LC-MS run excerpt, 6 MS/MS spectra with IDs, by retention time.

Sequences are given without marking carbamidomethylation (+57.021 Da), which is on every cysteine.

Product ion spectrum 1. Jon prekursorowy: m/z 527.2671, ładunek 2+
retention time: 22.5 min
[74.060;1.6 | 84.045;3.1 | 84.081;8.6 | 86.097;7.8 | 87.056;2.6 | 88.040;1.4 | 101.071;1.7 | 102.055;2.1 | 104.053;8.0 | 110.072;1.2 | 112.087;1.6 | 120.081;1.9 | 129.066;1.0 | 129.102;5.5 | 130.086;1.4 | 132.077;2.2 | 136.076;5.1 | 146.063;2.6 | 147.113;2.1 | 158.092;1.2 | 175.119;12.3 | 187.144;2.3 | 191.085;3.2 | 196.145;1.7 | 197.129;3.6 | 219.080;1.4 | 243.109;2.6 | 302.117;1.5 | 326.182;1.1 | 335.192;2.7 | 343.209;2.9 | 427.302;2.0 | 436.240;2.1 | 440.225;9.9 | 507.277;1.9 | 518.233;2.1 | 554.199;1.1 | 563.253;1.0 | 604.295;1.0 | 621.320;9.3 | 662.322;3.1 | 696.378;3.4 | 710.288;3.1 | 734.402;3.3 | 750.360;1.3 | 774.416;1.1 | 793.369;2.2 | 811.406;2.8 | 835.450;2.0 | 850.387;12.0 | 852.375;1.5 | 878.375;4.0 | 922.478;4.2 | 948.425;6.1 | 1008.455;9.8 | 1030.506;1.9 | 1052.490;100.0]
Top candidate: MSTINATTSK [0.99]
Formula: C42H76N12O17S | Mass error: +2.3 ppm | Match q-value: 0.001 | Precursor neutral mass: 1052.520 Da
Interpreted peaks:
[74.060;1.6 immonium T | 84.045;3.1 ? | 84.081;8.6 immonium K-NH3 | 86.097;7.8 immonium L/I | 87.056;2.6 immonium N | 88.040;1.4 ? | 101.071;1.7 ? | 102.055;2.1 ? | 104.053;8.0 immonium M | 110.072;1.2 ? | 112.087;1.6 ? | 120.081;1.9 ? | 129.066;1.0 ? | 129.102;5.5 y1-H2O+ | 130.086;1.4 y1-NH3+ | 132.077;2.2 ? | 136.076;5.1 ? | 146.063;2.6 ? | 147.113;2.1 y1+ | 158.092;1.2 ? | 175.119;12.3 ? | 187.144;2.3 ? | 191.085;3.2 a2+ | 196.145;1.7 ? | 197.129;3.6 ? | 219.080;1.4 b2+ | 243.109;2.6 ? | 302.117;1.5 b3-H2O+ | 326.182;1.1 ? | 335.192;2.7 y3+ | 343.209;2.9 ? | 427.302;2.0 ? | 436.240;2.1 y4+ | 440.225;9.9 ? | 507.277;1.9 y5+ | 518.233;2.1 ? | 554.199;1.1 ? | 563.253;1.0 ? | 604.295;1.0 y6-NH3+ | 621.320;9.3 y6+ | 662.322;3.1 ? | 696.378;3.4 ? | 710.288;3.1 ? | 734.402;3.3 y7+ | 750.360;1.3 ? | 774.416;1.1 ? | 793.369;2.2 ? | 811.406;2.8 ? | 835.450;2.0 y8+ | 850.387;12.0 ? | 852.375;1.5 ? | 878.375;4.0 ? | 922.478;4.2 y9+ | 948.425;6.1 ? | 1008.455;9.8 ? | 1030.506;1.9 ? | 1052.490;100.0 ?]

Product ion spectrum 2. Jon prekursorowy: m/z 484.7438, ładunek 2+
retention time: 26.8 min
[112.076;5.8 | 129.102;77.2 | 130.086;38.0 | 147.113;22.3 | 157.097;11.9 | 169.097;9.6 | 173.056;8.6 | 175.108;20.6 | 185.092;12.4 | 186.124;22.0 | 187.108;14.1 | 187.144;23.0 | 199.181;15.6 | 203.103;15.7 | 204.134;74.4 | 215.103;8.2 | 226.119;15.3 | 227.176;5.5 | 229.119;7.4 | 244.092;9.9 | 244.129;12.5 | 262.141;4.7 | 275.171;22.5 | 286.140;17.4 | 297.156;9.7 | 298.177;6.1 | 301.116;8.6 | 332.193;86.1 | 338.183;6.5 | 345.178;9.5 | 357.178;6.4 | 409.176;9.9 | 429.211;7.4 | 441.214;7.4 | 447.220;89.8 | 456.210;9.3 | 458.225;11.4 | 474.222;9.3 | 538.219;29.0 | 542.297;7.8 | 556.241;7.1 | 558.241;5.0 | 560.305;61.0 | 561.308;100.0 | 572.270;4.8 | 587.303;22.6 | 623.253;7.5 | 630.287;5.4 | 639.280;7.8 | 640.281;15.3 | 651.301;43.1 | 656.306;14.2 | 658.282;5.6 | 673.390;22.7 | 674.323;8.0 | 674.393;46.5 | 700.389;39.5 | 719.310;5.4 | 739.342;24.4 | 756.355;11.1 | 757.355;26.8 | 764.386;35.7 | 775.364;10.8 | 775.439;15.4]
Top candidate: TTLIEM(ox)DK picked at isotope +2 [0.90]
Formula: C40H71N9O16S | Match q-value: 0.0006 | Precursor neutral mass: 967.473 Da (M+2 peak)
Interpreted peaks:
[112.076;5.8 ? | 129.102;77.2 y1-H2O+ | 130.086;38.0 y1-NH3+ | 147.113;22.3 y1+ | 157.097;11.9 ? | 169.097;9.6 ? | 173.056;8.6 ? | 175.108;20.6 a2+ | 185.092;12.4 b2-H2O+ | 186.124;22.0 ? | 187.108;14.1 ? | 187.144;23.0 ? | 199.181;15.6 ? | 203.103;15.7 b2+ | 204.134;74.4 ? | 215.103;8.2 ? | 226.119;15.3 ? | 227.176;5.5 ? | 229.119;7.4 ? | 244.092;9.9 ? | 244.129;12.5 y2-H2O+ | 262.141;4.7 y2+ | 275.171;22.5 ? | 286.140;17.4 ? | 297.156;9.7 ? | 298.177;6.1 b3-H2O+ | 301.116;8.6 ? | 332.193;86.1 ? | 338.183;6.5 ? | 345.178;9.5 y3-CH4SO+ | 357.178;6.4 ? | 409.176;9.9 y3+ | 429.211;7.4 ? | 441.214;7.4 ? | 447.220;89.8 ? | 456.210;9.3 ? | 458.225;11.4 ? | 474.222;9.3 y4-CH4SO+ | 538.219;29.0 y4+ | 542.297;7.8 ? | 556.241;7.1 ? | 558.241;5.0 ? | 560.305;61.0 ? | 561.308;100.0 ? | 572.270;4.8 ? | 587.303;22.6 y5-CH4SO+ | 623.253;7.5 ? | 630.287;5.4 ? | 639.280;7.8 ? | 640.281;15.3 ? | 651.301;43.1 y5+ | 656.306;14.2 ? | 658.282;5.6 ? | 673.390;22.7 ? | 674.323;8.0 ? | 674.393;46.5 ? | 700.389;39.5 y6-CH4SO+ | 719.310;5.4 ? | 739.342;24.4 ? | 756.355;11.1 ? | 757.355;26.8 ? | 764.386;35.7 y6+ | 775.364;10.8 ? | 775.439;15.4 ?]

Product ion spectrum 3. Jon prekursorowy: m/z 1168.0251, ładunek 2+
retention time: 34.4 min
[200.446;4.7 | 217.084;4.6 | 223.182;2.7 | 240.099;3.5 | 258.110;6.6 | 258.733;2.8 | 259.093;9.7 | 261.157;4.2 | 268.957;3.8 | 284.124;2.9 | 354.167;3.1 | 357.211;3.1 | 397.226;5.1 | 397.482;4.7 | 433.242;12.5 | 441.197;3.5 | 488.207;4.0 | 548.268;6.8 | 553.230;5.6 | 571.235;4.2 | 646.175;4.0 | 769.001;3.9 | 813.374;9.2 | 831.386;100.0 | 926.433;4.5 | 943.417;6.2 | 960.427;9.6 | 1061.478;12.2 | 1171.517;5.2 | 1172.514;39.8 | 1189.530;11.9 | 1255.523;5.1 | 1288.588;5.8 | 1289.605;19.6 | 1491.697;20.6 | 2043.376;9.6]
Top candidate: EEISEQETTVQTEPADDTANK [0.90]
Formula: C94H151N25O44 | Mass error: +0.4 ppm | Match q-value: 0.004 | Precursor neutral mass: 2334.036 Da
Interpreted peaks:
[200.446;4.7 ? | 217.084;4.6 int(SE) | 223.182;2.7 ? | 240.099;3.5 int(EQ-H2O) | 258.110;6.6 int(EQ) | 258.733;2.8 ? | 259.093;9.7 b2+ | 261.157;4.2 y2+ | 268.957;3.8 ? | 284.124;2.9 int(PAD) | 354.167;3.1 b3-H2O+ | 357.211;3.1 ? | 397.226;5.1 ? | 397.482;4.7 ? | 433.242;12.5 y4+ | 441.197;3.5 b4-H2O+ | 488.207;4.0 ? | 548.268;6.8 y5+ | 553.230;5.6 ? | 571.235;4.2 int(PADDTA) | 646.175;4.0 ? | 769.001;3.9 ? | 813.374;9.2 y8-H2O+ | 831.386;100.0 y8+ | 926.433;4.5 ? | 943.417;6.2 ? | 960.427;9.6 y9+ | 1061.478;12.2 y10+ | 1171.517;5.2 y11-H2O+ | 1172.514;39.8 y11-NH3+ | 1189.530;11.9 y11+ | 1255.523;5.1 ? | 1288.588;5.8 y12+ | 1289.605;19.6 ? | 1491.697;20.6 ? | 2043.376;9.6 ?]

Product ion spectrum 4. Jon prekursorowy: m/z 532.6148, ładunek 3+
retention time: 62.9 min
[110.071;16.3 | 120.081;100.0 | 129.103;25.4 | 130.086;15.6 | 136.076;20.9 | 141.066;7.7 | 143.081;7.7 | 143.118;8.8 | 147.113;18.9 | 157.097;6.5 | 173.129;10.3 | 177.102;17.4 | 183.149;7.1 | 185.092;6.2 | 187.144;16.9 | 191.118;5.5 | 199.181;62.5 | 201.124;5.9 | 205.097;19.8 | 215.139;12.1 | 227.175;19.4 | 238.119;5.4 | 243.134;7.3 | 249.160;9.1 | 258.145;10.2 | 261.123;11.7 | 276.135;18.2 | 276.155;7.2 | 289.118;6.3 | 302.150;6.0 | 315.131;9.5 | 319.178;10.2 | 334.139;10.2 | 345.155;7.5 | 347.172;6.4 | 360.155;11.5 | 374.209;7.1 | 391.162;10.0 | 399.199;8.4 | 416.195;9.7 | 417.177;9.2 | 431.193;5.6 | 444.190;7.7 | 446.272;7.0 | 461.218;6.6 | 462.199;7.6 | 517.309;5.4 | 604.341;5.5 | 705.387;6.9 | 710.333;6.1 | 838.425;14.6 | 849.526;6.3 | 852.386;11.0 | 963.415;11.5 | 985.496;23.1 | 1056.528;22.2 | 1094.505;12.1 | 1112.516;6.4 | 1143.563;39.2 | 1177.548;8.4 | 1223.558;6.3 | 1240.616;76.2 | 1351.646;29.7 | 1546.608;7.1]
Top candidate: IIEPSAFALNELEK plus a sodium ion in place of a proton (+21.982 Da), site not determined [0.90]
Precursor neutral mass: 1594.823 Da
Interpreted peaks:
[110.071;16.3 ? | 120.081;100.0 immonium F | 129.103;25.4 y1-H2O+ | 130.086;15.6 y1-NH3+ | 136.076;20.9 ? | 141.066;7.7 ? | 143.081;7.7 ? | 143.118;8.8 ? | 147.113;18.9 y1+ | 157.097;6.5 int(PS-CO) | 173.129;10.3 ? | 177.102;17.4 ? | 183.149;7.1 ? | 185.092;6.2 int(PS) | 187.144;16.9 ? | 191.118;5.5 ? | 199.181;62.5 a2+ | 201.124;5.9 ? | 205.097;19.8 ? | 215.139;12.1 int(IE-CO) | 227.175;19.4 b2+ | 238.119;5.4 ? | 243.134;7.3 int(IE) | 249.160;9.1 ? | 258.145;10.2 y2-H2O+ | 261.123;11.7 ? | 276.135;18.2 ? | 276.155;7.2 y2+ | 289.118;6.3 ? | 302.150;6.0 ? | 315.131;9.5 ? | 319.178;10.2 ? | 334.139;10.2 ? | 345.155;7.5 ? | 347.172;6.4 ? | 360.155;11.5 ? | 374.209;7.1 ? | 391.162;10.0 ? | 399.199;8.4 ? | 416.195;9.7 ? | 417.177;9.2 ? | 431.193;5.6 ? | 444.190;7.7 ? | 446.272;7.0 ? | 461.218;6.6 ? | 462.199;7.6 ? | 517.309;5.4 ? | 604.341;5.5 ? | 705.387;6.9 ? | 710.333;6.1 ? | 838.425;14.6 y7+ | 849.526;6.3 ? | 852.386;11.0 ? | 963.415;11.5 ? | 985.496;23.1 y8+ | 1056.528;22.2 y9+ | 1094.505;12.1 ? | 1112.516;6.4 ? | 1143.563;39.2 y10+ | 1177.548;8.4 ? | 1223.558;6.3 ? | 1240.616;76.2 y11+ | 1351.646;29.7 y12-H2O+ | 1546.608;7.1 ?]

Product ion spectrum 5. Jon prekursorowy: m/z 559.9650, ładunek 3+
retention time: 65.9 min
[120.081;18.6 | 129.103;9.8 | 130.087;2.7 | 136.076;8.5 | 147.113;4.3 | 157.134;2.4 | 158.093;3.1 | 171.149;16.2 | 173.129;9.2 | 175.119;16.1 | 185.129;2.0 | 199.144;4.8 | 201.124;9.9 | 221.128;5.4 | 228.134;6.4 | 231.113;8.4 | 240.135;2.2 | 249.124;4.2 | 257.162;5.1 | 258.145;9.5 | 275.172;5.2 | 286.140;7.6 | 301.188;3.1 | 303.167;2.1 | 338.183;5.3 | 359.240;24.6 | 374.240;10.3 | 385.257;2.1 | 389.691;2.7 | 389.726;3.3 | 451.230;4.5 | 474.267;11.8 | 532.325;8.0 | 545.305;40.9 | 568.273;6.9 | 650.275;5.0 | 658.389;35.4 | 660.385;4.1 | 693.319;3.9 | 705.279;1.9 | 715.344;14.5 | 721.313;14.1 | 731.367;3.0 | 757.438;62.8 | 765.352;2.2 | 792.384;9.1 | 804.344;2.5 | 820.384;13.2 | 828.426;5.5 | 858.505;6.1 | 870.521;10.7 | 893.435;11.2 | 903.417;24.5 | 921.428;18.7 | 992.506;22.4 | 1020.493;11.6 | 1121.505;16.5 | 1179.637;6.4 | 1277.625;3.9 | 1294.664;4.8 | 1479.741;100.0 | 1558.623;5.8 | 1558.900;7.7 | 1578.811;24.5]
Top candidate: VVGQDEAVTVIADAIR and a sodium ion in place of a proton (+21.982 Da), position not fixed by the fragments [0.90]
Precursor neutral mass: 1676.873 Da
Interpreted peaks:
[120.081;18.6 ? | 129.103;9.8 ? | 130.087;2.7 ? | 136.076;8.5 ? | 147.113;4.3 ? | 157.134;2.4 int(IA-CO) | 158.093;3.1 y1-NH3+ | 171.149;16.2 a2+ | 173.129;9.2 int(VT-CO) | 175.119;16.1 y1+ | 185.129;2.0 int(IA) | 199.144;4.8 b2+ | 201.124;9.9 int(VT) | 221.128;5.4 ? | 228.134;6.4 ? | 231.113;8.4 ? | 240.135;2.2 ? | 249.124;4.2 ? | 257.162;5.1 ? | 258.145;9.5 ? | 275.172;5.2 ? | 286.140;7.6 ? | 301.188;3.1 ? | 303.167;2.1 ? | 338.183;5.3 ? | 359.240;24.6 y3+ | 374.240;10.3 ? | 385.257;2.1 ? | 389.691;2.7 ? | 389.726;3.3 ? | 451.230;4.5 ? | 474.267;11.8 y4+ | 532.325;8.0 ? | 545.305;40.9 y5+ | 568.273;6.9 ? | 650.275;5.0 b6+ | 658.389;35.4 y6+ | 660.385;4.1 ? | 693.319;3.9 a7+ | 705.279;1.9 ? | 715.344;14.5 ? | 721.313;14.1 b7+ | 731.367;3.0 y14-H2O++ | 757.438;62.8 ? | 765.352;2.2 ? | 792.384;9.1 a8+ | 804.344;2.5 ? | 820.384;13.2 b8+ | 828.426;5.5 ? | 858.505;6.1 y8+ | 870.521;10.7 ? | 893.435;11.2 a9+ | 903.417;24.5 b9-H2O+ | 921.428;18.7 b9+ | 992.506;22.4 a10+ | 1020.493;11.6 b10+ | 1121.505;16.5 ? | 1179.637;6.4 ? | 1277.625;3.9 y12-NH3+ | 1294.664;4.8 y12+ | 1479.741;100.0 y14+ | 1558.623;5.8 ? | 1558.900;7.7 ? | 1578.811;24.5 y15+]

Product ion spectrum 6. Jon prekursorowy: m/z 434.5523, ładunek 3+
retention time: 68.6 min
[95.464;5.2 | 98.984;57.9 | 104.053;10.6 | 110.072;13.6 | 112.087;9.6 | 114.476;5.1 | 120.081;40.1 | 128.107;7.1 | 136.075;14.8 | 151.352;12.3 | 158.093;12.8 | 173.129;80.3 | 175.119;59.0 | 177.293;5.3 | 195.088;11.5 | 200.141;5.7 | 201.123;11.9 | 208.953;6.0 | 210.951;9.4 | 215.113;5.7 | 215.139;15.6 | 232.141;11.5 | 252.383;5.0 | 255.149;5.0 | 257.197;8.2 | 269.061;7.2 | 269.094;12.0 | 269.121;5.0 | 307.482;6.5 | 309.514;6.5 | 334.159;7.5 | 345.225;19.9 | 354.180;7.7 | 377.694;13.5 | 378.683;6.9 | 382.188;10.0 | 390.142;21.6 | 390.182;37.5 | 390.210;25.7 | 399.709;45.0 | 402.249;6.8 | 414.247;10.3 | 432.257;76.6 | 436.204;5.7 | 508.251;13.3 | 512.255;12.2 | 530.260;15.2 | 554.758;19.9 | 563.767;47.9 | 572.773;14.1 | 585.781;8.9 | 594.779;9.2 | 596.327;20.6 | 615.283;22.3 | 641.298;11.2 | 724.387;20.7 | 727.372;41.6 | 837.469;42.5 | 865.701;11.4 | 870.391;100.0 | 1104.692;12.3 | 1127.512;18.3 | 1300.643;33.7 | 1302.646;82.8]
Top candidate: LEFTLIDSLGR + a calcium ion in place of two protons (+37.947 Da) (site open) [0.90]
Precursor neutral mass: 1300.635 Da
Interpreted peaks:
[95.464;5.2 ? | 98.984;57.9 ? | 104.053;10.6 ? | 110.072;13.6 ? | 112.087;9.6 immonium R-NH3 | 114.476;5.1 ? | 120.081;40.1 immonium F | 128.107;7.1 ? | 136.075;14.8 ? | 151.352;12.3 ? | 158.093;12.8 y1-NH3+ | 173.129;80.3 ? | 175.119;59.0 y1+ | 177.293;5.3 ? | 195.088;11.5 ? | 200.141;5.7 ? | 201.123;11.9 ? | 208.953;6.0 ? | 210.951;9.4 ? | 215.113;5.7 y2-NH3+ | 215.139;15.6 a2+ | 232.141;11.5 y2+ | 252.383;5.0 ? | 255.149;5.0 ? | 257.197;8.2 ? | 269.061;7.2 ? | 269.094;12.0 ? | 269.121;5.0 ? | 307.482;6.5 ? | 309.514;6.5 ? | 334.159;7.5 ? | 345.225;19.9 y3+ | 354.180;7.7 ? | 377.694;13.5 ? | 378.683;6.9 ? | 382.188;10.0 ? | 390.142;21.6 ? | 390.182;37.5 ? | 390.210;25.7 ? | 399.709;45.0 ? | 402.249;6.8 ? | 414.247;10.3 y4-H2O+ | 432.257;76.6 y4+ | 436.204;5.7 ? | 508.251;13.3 ? | 512.255;12.2 ? | 530.260;15.2 y9++ | 554.758;19.9 ? | 563.767;47.9 ? | 572.773;14.1 ? | 585.781;8.9 y10-H2O++ | 594.779;9.2 y10++ | 596.327;20.6 ? | 615.283;22.3 ? | 641.298;11.2 ? | 724.387;20.7 ? | 727.372;41.6 ? | 837.469;42.5 ? | 865.701;11.4 ? | 870.391;100.0 b7+ | 1104.692;12.3 ? | 1127.512;18.3 ? | 1300.643;33.7 ? | 1302.646;82.8 ?]

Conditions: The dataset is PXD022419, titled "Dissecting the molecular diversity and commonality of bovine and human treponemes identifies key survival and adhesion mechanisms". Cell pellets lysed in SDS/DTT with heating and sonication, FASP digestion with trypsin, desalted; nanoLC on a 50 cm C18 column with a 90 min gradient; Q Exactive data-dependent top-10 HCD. Digested with trypsin. Acquisition instrument: Q Exactive.